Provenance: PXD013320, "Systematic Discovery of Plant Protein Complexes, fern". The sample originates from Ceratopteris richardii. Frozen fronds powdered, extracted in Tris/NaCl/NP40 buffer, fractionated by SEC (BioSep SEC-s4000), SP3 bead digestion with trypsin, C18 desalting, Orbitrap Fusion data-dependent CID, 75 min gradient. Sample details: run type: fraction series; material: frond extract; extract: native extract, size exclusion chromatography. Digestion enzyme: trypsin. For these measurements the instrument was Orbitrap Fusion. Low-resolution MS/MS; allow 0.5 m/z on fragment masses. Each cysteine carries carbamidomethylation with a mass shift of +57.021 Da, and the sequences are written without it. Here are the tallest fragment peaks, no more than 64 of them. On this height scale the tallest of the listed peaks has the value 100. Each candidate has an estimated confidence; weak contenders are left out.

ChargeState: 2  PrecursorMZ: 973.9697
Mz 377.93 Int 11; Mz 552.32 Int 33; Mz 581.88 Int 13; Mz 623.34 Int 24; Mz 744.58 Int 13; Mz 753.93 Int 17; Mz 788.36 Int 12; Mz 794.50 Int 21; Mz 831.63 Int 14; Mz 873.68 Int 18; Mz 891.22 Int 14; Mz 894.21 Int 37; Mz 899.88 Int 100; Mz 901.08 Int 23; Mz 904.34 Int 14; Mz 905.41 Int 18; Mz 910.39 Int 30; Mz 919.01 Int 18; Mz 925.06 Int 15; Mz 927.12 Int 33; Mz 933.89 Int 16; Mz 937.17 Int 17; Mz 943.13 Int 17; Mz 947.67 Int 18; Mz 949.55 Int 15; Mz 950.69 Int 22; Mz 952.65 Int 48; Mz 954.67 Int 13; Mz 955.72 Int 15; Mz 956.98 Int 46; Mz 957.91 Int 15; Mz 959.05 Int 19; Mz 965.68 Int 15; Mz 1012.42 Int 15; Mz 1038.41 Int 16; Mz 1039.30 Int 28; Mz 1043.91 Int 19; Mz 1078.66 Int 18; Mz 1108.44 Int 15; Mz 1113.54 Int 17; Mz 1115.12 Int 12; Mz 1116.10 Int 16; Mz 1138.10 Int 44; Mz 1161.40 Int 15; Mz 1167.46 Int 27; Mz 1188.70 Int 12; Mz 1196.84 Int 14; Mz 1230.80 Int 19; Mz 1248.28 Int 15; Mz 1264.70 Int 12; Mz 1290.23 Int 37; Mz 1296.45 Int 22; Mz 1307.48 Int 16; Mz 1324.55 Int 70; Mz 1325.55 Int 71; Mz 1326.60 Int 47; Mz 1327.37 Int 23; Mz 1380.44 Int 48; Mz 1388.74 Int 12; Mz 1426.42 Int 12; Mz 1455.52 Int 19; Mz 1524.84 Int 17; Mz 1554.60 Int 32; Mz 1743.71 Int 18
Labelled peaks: 552.32 [y4], 623.34 [b6], 905.41 [y17^2], 1012.42 [y8], 1113.54 [y9], 1161.40 [b12], 1324.55 [y12], 1325.55 [y12 iso1], 1455.52 [y13], 1524.84 [b15]
Peptide call: HGPSLMPGGTPEAYEYIK
Estimated probability: 90%
Not ruled out: none close
Molecular formula: C88H131N21O27S; Mass error: +0.2 ppm; Intensity explained: 20%; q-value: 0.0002; Residues the ladder does not order: G2-L5, P7-G9, P11-E12, A13-Y14, Y16-K18